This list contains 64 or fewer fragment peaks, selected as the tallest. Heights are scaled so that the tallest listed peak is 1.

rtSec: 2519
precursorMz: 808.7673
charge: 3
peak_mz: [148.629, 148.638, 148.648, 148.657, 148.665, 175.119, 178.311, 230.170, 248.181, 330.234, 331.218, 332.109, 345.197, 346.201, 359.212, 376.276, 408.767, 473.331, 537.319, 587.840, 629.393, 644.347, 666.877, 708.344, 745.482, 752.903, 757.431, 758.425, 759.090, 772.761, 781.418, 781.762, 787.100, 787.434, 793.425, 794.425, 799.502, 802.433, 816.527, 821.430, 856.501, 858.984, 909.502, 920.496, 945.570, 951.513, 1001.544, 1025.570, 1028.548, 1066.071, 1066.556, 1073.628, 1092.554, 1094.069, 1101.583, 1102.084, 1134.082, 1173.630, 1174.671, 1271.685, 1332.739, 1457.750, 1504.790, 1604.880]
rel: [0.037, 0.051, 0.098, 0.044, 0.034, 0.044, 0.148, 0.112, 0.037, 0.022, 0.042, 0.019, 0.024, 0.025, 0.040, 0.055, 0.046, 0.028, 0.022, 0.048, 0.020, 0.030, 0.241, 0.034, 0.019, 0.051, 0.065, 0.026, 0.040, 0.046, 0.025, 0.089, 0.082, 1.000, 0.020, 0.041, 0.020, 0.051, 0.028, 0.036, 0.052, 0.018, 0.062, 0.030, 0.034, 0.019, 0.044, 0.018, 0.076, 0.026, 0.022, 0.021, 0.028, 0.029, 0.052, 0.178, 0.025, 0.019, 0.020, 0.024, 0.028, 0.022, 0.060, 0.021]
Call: [+229.1629]-EM[+15.9949]TTIVGDGTTQEAVNK[+229.1629]R, 0.99
Modified residues: a TMT 6/10/11-plex tag on the N-terminus, oxidation on M2 and a TMT 6/10/11-plex tag on K17
Chemical formula: C95[13C]8H176N26[15N]2O36S
Mass error: +2.8 ppm
Matched intensity: 63%
Order not shown by the fragments: M2-T3, G7-D8, G9-T10, V15-K17
Fragment matches: 175.119 -> y1, 745.482 -> y4, 816.527 -> y5, 408.767 -> y5++, 945.570 -> y6, 1073.628 -> y7, 537.319 -> y7++, 1174.671 -> y8, 587.840 -> y8++, 1332.739 -> y10, 666.877 -> y10++, 1504.790 -> y12, 752.903 -> y12++, 802.433 -> y13++, 858.984 -> y14++, 909.502 -> y15++, 359.212 -> b1, 708.344 -> b4, 821.430 -> b5, 920.496 -> b6, 1092.554 -> b8, 629.393 -> y3-NH3, 799.502 -> y5-NH3, 793.425 -> y13-H2O++, 951.513 -> y16-NH3++, 644.347 -> b4-CH4SO, 757.431 -> b5-CH4SO, 856.501 -> b6-CH4SO, 1028.548 -> b8-CH4SO, 331.218 -> a1, 787.434 -> parent-CH4SO+++, 230.170 -> whole tag

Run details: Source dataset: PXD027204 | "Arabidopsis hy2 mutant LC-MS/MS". This sample is of Arabidopsis thaliana origin. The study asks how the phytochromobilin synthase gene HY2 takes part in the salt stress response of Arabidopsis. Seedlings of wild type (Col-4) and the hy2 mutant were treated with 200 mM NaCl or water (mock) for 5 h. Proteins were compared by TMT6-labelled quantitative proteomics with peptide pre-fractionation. Recorded for this sample: strain: Col-4; material: seedlings; genotype: wild type; medium: half-strength Murashige and Skoog, 1% sucrose, agar; fraction: 5. enzyme=trypsin. Spectra from Orbitrap Fusion Lumos, fragmentation method HCD.